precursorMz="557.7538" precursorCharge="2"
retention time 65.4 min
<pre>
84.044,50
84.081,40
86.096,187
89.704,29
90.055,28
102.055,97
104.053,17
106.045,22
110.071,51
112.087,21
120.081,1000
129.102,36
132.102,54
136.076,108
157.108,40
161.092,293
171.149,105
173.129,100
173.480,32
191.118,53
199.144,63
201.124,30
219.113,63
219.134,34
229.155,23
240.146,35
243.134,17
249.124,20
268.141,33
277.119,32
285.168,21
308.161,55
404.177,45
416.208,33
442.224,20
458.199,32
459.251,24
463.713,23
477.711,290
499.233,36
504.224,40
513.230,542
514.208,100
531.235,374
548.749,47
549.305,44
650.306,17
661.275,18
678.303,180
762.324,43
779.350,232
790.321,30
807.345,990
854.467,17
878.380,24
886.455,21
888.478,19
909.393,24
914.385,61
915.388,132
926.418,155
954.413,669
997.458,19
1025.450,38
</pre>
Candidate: RQMDFEFAA
Estimated confidence: 0.99
Close rivals: none close
Mods: none
Molecular formula: C49H71N13O15S
Calculated monoisotopic mass: 1113.4913 Da
Share of listed intensity explained: 79%
From protein: Protein unc-50 homolog (UNC50, Q53HI1)
Location: 42-50
Taxon: Homo sapiens
Residues whose order the peaks leave open: R1-Q2
Peak annotations:
90.055 y1
161.092 y2
308.161 y3
285.168 b2
416.208 b3
531.235 b4
678.303 b5
807.345 b6
404.177 b6++
954.413 b7
477.711 b7++
1025.450 b8
513.230 b8++
268.141 b2-NH3
514.208 b4-NH3
661.275 b5-NH3
790.321 b6-NH3
504.224 b8-H2O++
650.306 a5
779.350 a6
926.418 a7
997.458 a8
548.749 parent-H2O++
191.118 internal-FA-CO
219.113 internal-FA
249.124 internal-FE-CO
277.119 internal-FE
84.044 imm. E-H2O
102.055 imm. E
104.053 imm. M
112.087 imm. R-NH3
120.081 imm. F

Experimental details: The sample is from Homo sapiens. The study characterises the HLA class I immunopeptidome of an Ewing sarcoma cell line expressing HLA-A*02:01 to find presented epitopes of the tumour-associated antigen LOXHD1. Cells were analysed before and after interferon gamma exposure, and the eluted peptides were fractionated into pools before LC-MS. Experimental condition: run type: fraction series; strain: SK-N-MC expressing HLA-A*02:01; material: cells; health: Ewing sarcoma; treatment: interferon gamma; dose: 100 IU/mL; time: 24 h; extract: HLA class I peptides (bb7.2 immunoprecipitation); fraction: 2. A protease was not used on the sample before the peptides were measured. Instrument and fragmentation method: Orbitrap Fusion, HCD.